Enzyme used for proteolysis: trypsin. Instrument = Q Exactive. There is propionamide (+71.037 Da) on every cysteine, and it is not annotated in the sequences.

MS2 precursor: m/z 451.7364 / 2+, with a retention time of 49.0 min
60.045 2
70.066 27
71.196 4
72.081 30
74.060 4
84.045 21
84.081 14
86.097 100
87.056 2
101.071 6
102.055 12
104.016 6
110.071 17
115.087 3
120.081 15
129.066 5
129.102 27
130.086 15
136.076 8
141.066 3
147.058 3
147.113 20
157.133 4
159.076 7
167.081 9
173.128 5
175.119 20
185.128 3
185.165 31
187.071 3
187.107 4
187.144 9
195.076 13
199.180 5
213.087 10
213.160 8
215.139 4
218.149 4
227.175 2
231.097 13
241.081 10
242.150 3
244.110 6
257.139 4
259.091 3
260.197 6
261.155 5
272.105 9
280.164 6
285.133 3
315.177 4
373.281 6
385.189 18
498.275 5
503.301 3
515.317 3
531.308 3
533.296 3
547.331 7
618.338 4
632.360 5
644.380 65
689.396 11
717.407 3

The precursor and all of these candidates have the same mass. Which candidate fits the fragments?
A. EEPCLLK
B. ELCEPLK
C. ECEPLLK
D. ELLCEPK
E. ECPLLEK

Answer: A
Matched fragment ions of the b and y series: 6 for A, 2 for B, 3 for C, 1 for D and 1 for E.

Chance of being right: 98%
Fragment annotation:
mz,ion
86.097,imm L/I
644.380,y5
129.102,y1-H2O
70.066,imm P
84.045,imm E-H2O
147.113,y1
385.189,PCL internal
130.086,y1-NH3
84.081,imm K-NH3
231.097,a2
102.055,a1
241.081,b2-H2O
272.105,PC internal
547.331,y4
373.281,y3
244.110,PC-CO internal
260.197,y2
498.275,PCLL internal
199.180,LL-CO internal
259.091,b2
227.175,LL internal